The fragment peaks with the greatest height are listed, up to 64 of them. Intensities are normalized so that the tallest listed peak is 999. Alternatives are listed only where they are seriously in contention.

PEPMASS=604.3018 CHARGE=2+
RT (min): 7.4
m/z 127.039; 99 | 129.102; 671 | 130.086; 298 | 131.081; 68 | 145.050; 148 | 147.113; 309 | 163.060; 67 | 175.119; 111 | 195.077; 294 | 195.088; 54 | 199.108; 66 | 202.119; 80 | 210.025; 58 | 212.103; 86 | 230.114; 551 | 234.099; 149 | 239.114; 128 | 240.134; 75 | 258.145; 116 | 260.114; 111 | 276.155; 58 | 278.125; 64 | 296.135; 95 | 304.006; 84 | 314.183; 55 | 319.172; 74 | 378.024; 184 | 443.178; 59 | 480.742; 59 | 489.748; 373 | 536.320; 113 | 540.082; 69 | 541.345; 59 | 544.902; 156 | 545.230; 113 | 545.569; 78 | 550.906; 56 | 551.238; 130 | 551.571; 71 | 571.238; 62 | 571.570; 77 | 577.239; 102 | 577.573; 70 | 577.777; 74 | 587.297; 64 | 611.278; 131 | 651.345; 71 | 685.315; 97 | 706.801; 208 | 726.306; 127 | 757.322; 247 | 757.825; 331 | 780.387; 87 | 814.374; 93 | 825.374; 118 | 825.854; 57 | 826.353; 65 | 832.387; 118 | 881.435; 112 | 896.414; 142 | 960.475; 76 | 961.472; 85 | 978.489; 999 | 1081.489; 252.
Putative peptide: TQPTEDNKFK
Estimated probability: 99%
Modifications: none; Calculated mass: 1206.5881 Da; Share of listed intensity explained: 46%; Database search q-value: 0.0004; Source protein: DNA (cytosine-5)-methyltransferase 1 (DNMT1, P26358); Protein positions: 882-891; Residues whose order the peaks leave open: T1-Q2, N7-F9
Fragment annotation: 978.489 [y8]; 129.102 [y1-H2O]; 230.114 [b2]; 489.748 [y8++]; 147.113 [y1]; 130.086 [y1-NH3]; 896.414 [b8-H2O]; 536.320 [y4]; 881.435 [y7]; 685.315 [int PTEDNK]; 780.387 [y6]; 212.103 [b2-H2O]; 961.472 [y8-H2O isotope]; 202.119 [a2]; 960.475 [y8-H2O]; 651.345 [y5]; 443.178 [int PTED]; 480.742 [y8-H2O++]

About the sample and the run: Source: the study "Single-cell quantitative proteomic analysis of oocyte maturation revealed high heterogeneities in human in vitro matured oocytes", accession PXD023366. The biological source of the sample is Homo sapiens. The digesting enzyme was trypsin. MS2 spectra: HCD, acquired on Q Exactive HF.